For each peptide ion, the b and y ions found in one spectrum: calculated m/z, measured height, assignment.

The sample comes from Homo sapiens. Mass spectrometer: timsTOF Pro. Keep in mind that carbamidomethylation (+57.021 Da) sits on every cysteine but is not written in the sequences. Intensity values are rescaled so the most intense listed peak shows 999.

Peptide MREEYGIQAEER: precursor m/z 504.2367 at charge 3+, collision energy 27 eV
304.162 366 y2
504.234 538 b8²⁺
504.241 357 y4
546.234 86 b4
632.300 663 y5
709.297 422 b5
745.384 267 y6
766.319 999 b6
802.405 215 y7
879.403 155 b7
1007.461 418 b8

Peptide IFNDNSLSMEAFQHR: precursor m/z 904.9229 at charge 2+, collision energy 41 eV
312.178 480 y2
375.203 570 b3
490.230 833 b4
587.305 461 y4
658.342 468 y5
691.305 147 b6
787.385 340 y6
804.389 391 b7
918.425 999 y7
1005.457 128 y8
1022.461 506 b9
1118.541 916 y9
1151.504 282 b10
1319.616 147 y11
1434.643 275 y12

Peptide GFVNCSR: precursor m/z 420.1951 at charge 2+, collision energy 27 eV
262.151 123 y2
418.208 68 b4
422.182 180 y3
536.225 999 y4
578.239 180 b5
635.293 361 y5

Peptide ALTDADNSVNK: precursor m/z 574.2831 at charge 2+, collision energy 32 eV
261.156 582 y2
360.224 550 y3
447.256 341 y4
561.299 759 y5
676.326 259 y6
747.363 405 y7
862.390 999 y8
963.438 57 y9
1001.453 696 b10

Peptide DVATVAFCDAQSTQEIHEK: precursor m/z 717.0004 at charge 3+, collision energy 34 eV
215.103 999 b2
286.140 637 b3
387.187 568 b4
413.214 643 y3
526.298 393 y4
557.293 799 b6
655.341 200 y5
723.320 518 y12²⁺
783.400 487 y6
796.854 937 y13²⁺
832.373 612 y14²⁺
881.907 606 y15²⁺
884.447 537 y7
932.431 531 y16²⁺
967.949 549 y17²⁺
971.479 599 y8
1099.538 319 y9
1170.575 206 y10
1285.602 443 y11
1445.633 300 y12

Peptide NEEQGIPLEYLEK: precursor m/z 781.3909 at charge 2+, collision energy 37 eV
244.093 646 b2
389.239 411 y3
552.303 555 y4
558.215 653 b5
671.299 633 b6
891.482 999 y7
1004.566 366 y8
1061.588 385 y9
1189.646 816 y10
1318.689 157 y11

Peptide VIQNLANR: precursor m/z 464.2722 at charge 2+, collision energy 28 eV
213.160 461 b2
473.283 421 y4
587.326 284 y5
715.385 999 y6
753.425 385 b7
828.469 517 y7

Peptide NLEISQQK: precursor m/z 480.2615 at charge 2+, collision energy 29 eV
228.134 999 b2
403.230 606 y3
490.262 914 y4
603.346 584 y5
732.389 946 y6
845.473 500 y7

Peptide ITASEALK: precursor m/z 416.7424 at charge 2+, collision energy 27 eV
215.139 352 b2
260.197 377 y2
331.234 793 y3
460.277 412 y4
502.251 327 b5
547.309 210 y5
573.288 316 b6
618.346 626 y6
719.393 999 y7

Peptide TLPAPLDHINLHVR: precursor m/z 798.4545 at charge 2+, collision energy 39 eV
312.192 999 b3
411.246 810 y3
524.330 567 y4
638.373 425 y5
751.457 709 y6
845.452 560 b8
888.516 533 y7
1003.543 378 y8
1072.579 688 b10
1116.627 500 y9
1213.680 317 y10
1284.717 540 y11
1381.770 304 y12

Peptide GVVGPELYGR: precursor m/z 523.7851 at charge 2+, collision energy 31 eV
395.204 465 y3
508.288 534 y4
539.282 881 b6
637.330 794 y5
734.383 645 y6
791.405 999 y7
890.473 633 y8

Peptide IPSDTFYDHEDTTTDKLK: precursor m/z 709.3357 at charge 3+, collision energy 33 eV
388.292 584 y3
413.203 607 b4
604.366 525 y5
705.414 437 y6
711.296 592 b12²⁺
733.344 67 y12²⁺
806.462 459 y7
806.878 710 y13²⁺
857.402 851 y14²⁺
921.489 474 y8
933.905 81 b16²⁺
939.409 533 b8
958.431 999 y16²⁺
990.447 718 b17²⁺
1006.958 718 y17²⁺
1302.617 244 y11

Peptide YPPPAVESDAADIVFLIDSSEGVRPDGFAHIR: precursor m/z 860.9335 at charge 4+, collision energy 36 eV
526.266 515 b5
612.833 533 y11²⁺
625.334 119 b6
677.355 497 y12²⁺
700.389 436 y6
720.871 436 y13²⁺
754.377 392 b7
764.387 673 y14²⁺
821.900 858 y15²⁺
878.442 493 y16²⁺
912.469 629 y8
934.984 555 y17²⁺
956.436 515 b9
1008.518 959 y18²⁺
1027.473 172 b10
1058.053 431 y19²⁺
1098.510 339 b11
1114.595 88 y20²⁺
1172.108 290 y21²⁺
1213.537 999 b12
1326.621 348 b13
1425.690 568 b14